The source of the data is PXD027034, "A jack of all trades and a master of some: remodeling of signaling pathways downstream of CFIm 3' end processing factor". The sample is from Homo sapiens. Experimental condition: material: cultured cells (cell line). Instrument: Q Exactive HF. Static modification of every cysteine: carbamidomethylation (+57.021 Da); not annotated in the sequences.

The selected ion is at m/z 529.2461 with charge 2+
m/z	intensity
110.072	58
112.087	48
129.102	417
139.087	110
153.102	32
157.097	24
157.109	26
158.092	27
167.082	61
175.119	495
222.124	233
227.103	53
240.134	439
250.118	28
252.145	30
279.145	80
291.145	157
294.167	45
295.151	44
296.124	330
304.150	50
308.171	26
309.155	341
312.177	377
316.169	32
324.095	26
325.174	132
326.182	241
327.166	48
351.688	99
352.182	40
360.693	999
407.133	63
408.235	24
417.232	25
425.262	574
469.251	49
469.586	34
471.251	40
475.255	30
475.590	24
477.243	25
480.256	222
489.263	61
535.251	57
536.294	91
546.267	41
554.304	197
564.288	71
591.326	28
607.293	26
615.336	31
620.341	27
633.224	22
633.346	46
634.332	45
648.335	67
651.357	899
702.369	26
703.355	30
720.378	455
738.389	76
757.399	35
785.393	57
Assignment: Y(+79.97)FLEHLR
P(correct): 55%
Alternative assignments: Y(+79.97)FLELHR, probability 20%; RRT(+79.97)SSAGSR, probability 10%
Peak assignments (first sequence): y1 at 175.119, y3 at 425.262, y4 at 554.304, b4 at 633.224, y1-H2O at 157.109, y1-NH3 at 158.092, y3-NH3 at 408.235, y4-H2O at 536.294, precursor-H3PO4^2+ at 480.256, imm(H) at 110.072, imm(R-NH3) at 112.087